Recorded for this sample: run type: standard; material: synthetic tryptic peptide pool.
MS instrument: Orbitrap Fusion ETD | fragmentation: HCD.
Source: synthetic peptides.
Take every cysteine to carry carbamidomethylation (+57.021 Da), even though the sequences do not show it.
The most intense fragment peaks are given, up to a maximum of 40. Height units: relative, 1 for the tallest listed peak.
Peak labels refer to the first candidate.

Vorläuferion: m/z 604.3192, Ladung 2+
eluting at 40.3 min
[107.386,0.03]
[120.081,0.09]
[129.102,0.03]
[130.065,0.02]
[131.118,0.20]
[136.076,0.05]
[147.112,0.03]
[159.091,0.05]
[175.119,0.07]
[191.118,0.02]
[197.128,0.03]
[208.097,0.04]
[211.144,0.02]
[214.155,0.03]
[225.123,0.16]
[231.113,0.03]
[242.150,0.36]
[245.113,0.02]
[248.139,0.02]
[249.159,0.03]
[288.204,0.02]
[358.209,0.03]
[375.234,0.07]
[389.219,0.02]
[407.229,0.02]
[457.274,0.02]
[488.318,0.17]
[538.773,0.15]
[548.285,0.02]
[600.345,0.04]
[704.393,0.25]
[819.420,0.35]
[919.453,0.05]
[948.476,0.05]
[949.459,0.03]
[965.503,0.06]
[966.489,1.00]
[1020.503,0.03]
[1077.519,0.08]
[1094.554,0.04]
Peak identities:
y1+: 175.119
y2+: 288.204
y3+: 375.234
y4+: 488.318
y6+: 704.393
y7+: 819.420
y8+: 966.489
y9+: 1094.554
b2+: 242.150
b3+: 389.219
y3-NH3+: 358.209
y8-H2O+: 948.476
y8-NH3+: 949.459
y9-NH3+: 1077.519
y9-H2O++: 538.773
b2-NH3+: 225.123
a2+: 214.155
F immonium: 120.081
Peptide matches:
#1 IQFN(deam)TDLSLR (confidence 0.99)
Elemental formula: C53H86N14O18
Calculated mass: 1206.6245 Da
Precursor mass error: -0.5 ppm
Intensity explained: 78%
Bond coverage: 8 of 9
Measured neutral mass: 1206.624 Da